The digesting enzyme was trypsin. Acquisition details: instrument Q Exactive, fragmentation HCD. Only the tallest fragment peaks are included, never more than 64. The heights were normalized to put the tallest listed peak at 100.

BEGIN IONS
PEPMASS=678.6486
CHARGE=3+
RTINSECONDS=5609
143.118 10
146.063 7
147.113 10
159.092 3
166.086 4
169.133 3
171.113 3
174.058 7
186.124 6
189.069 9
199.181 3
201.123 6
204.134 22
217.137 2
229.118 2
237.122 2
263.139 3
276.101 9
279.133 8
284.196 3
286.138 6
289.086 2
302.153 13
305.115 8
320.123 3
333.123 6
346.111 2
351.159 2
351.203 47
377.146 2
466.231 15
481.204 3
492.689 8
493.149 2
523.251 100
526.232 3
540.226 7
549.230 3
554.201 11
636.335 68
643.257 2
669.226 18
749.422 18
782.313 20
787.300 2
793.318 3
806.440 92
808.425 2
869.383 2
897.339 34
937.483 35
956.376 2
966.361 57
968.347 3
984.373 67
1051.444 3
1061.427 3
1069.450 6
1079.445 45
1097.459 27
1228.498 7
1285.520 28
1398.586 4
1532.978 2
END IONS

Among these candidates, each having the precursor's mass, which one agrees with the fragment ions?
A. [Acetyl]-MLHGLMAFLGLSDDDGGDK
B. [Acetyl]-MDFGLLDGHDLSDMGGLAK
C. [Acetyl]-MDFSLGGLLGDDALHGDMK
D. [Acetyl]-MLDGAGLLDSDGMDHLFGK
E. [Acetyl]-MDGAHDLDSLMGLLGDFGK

The answer is E.

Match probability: 0.99
Ion assignments:
- y5, 523.251
- y8, 806.440
- y6, 636.335
- b9, 984.373
- b9-H2O, 966.361
- y3, 351.203
- b10-H2O, 1079.445
- y9, 937.483
- b8, 897.339
- b12, 1285.520
- b10, 1097.459
- y2, 204.134
- b7, 782.313
- b6, 669.226
- y7, 749.422
- y4, 466.231
- internal LMG, 302.153
- b5, 554.201
- internal GL-CO, 143.118
- y1, 147.113
- internal MG, 189.069
- b9²⁺, 492.689
- b10-H2O²⁺, 540.226
- b1, 174.058
- b11, 1228.498
- a1, 146.063
- y2-H2O, 186.124
- internal SL, 201.123
- internal LGD, 286.138
- b13, 1398.586
- b10²⁺, 549.230
- internal GLL, 284.196
- internal GL, 171.113
- internal GDF, 320.123
- internal HDLD, 481.204
- a9, 956.376
- internal GDFG, 377.146
- internal DL, 229.118
- b2, 289.086
- b3, 346.111
- b12²⁺, 643.257